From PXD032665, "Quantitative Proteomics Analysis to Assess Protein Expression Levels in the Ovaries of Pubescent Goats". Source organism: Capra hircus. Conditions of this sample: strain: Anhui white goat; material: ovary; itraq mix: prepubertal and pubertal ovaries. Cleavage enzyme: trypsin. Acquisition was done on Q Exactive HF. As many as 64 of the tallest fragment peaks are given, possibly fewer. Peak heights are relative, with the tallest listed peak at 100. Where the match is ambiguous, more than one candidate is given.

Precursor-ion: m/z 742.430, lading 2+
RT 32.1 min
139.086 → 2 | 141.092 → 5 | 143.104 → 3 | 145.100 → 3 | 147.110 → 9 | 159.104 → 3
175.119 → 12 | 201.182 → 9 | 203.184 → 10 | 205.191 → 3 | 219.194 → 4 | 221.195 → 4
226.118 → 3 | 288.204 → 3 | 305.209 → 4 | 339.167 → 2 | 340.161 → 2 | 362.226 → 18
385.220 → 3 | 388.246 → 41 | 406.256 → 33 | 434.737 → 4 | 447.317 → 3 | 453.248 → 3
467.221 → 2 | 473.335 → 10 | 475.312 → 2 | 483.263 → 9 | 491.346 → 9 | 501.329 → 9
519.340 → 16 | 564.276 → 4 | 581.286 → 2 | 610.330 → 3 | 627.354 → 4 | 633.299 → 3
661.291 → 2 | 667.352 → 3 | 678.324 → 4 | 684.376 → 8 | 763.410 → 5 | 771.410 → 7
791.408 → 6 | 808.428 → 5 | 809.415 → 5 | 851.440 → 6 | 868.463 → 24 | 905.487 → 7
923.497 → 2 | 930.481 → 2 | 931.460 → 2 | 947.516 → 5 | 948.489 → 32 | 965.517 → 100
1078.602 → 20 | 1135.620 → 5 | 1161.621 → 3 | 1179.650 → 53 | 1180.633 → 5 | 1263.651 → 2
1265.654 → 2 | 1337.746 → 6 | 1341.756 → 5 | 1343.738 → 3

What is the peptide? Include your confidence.
(itraq8)-TLPPSGPQNLR
Probability correct: 99%

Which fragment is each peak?
y1 175.119, internal-PQ 226.118, y2 288.204, internal-PPSG 339.167, internal-PQN 340.161, y3-NH3 385.220, b1 406.256, y8 2+ 434.737, internal-PQNL 453.248, y9 2+ 483.263, a2 491.346, b2-H2O 501.329, b2 519.340, internal-PPSGPQ 564.276, y5-NH3 610.330, y5 627.354, y6-NH3 667.352, y6 684.376, y7 771.410, y8-NH3 851.440, y8 868.463, y9-H2O 947.516, y9-NH3 948.489, y9 965.517, y10 1078.602

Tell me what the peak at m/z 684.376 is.
For m/z 684.376, the assignment is y6: the last 6 residues (GPQNLR), charge 1+.

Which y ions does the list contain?
y1, y2, y5, y6, y7, y8, y9 and y10.

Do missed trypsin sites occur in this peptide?
It has none.